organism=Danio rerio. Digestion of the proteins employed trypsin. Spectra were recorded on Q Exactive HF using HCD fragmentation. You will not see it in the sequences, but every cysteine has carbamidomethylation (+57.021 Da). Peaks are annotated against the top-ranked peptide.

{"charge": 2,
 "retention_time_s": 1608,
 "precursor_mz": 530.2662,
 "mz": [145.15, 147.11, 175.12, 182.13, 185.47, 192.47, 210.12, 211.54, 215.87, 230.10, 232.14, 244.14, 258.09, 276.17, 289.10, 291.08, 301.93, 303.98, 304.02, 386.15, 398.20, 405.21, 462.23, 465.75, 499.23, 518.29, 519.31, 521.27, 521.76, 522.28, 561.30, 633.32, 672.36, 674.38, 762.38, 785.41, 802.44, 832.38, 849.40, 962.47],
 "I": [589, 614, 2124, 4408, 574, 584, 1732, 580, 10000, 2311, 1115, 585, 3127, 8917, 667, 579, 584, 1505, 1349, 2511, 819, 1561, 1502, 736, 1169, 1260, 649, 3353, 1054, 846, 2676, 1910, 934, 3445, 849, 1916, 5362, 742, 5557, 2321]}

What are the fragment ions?
| m/z | ion |
|---|---|
| 175.12 | y1 |
| 230.10 | a2 |
| 258.09 | b2 |
| 276.17 | y2 |
| 289.10 | int(CQ) |
| 386.15 | b3 |
| 462.23 | y4 |
| 499.23 | b4 |
| 521.27 | prec-H2O++ |
| 521.76 | prec-NH3++ |
| 561.30 | y5 |
| 674.38 | y6 |
| 785.41 | y7-NH3 |
| 802.44 | y7 |
| 962.47 | y8 |

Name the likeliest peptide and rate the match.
{"PCQIVADTR": 0.99}

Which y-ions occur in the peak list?
y1, y2, y4, y5, y6, y7 and y8.